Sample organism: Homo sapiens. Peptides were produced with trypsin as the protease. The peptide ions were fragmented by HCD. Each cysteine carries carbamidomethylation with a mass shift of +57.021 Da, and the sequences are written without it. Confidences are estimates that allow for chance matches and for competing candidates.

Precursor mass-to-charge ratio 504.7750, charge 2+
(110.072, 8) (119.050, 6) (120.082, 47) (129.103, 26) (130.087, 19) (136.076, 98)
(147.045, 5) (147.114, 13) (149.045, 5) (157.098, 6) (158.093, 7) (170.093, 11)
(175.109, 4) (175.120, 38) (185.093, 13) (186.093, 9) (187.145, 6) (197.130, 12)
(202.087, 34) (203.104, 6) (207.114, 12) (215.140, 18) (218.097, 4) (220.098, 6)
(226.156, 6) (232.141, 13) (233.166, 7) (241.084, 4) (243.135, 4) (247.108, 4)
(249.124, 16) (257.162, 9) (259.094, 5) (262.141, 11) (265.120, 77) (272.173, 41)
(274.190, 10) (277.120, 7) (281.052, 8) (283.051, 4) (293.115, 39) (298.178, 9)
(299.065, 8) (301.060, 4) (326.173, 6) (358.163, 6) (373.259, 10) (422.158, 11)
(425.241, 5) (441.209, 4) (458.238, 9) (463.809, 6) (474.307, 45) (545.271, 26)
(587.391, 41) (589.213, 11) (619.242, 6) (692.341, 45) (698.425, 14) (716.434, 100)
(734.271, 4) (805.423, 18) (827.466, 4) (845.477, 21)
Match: YEEITVVR [99%]
Modified residues: none
Formula: C45H73N11O15
Calculated mass: 1007.5288 Da
Mass error: +6.6 ppm
Matched intensity: 53%
Bond coverage: 7 of 7
From protein: Adhesion G-protein coupled receptor V1 (ADGRV1, Q8WXG9)
Position in protein: 414-421
Species: Homo sapiens
Precursor neutral mass: 1007.535 Da
Residues the ladder does not order: none
Fragment annotation:
| m/z | ion |
|---|---|
| 716.434 | y6 |
| 136.076 | immonium Y |
| 265.120 | a2 |
| 474.307 | y4 |
| 587.391 | y5 |
| 293.115 | b2 |
| 175.120 | y1 |
| 845.477 | y7 |
| 215.140 | internal-IT |
| 698.425 | y6-H2O |
| 197.130 | internal-IT-H2O |
| 422.158 | b3 |
| 373.259 | y3 |
| 274.190 | y2 |
| 257.162 | y2-NH3 |
| 158.093 | y1-NH3 |
| 187.145 | internal-IT-CO |
| 259.094 | internal-EE |
| 243.135 | internal-EI |
| 241.084 | internal-EE-H2O |
| 827.466 | y7-H2O |